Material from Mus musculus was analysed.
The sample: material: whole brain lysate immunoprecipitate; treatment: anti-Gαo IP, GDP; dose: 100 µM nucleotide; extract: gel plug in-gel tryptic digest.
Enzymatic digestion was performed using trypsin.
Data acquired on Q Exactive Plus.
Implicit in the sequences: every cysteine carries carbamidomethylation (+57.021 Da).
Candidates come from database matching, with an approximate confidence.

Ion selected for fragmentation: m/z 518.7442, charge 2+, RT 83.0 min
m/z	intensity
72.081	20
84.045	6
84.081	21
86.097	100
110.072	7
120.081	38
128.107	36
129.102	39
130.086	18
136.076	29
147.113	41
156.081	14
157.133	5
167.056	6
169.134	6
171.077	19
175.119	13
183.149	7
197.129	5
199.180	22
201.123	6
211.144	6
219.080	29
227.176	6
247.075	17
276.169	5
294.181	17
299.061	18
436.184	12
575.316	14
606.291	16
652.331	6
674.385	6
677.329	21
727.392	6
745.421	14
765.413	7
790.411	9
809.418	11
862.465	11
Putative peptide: DMLAGICEK (prob. 0.99)
Matched intensity: 48%; Protein match: Regulator of G-protein signaling 14 (Rgs14, P97492); Residues: 327-335; Organism: Mus musculus; Order not fixed by the main ion series: D1-M2, G5-I6, C7-E8
Assignments: 147.113 y1, 436.184 y3, 606.291 y5, 677.329 y6, 790.411 y7, 247.075 b2, 129.102 y1-H2O, 130.086 y1-NH3, 219.080 a2, 84.045 imm. E-H2O, 84.081 imm. K-NH3, 86.097 imm. L/I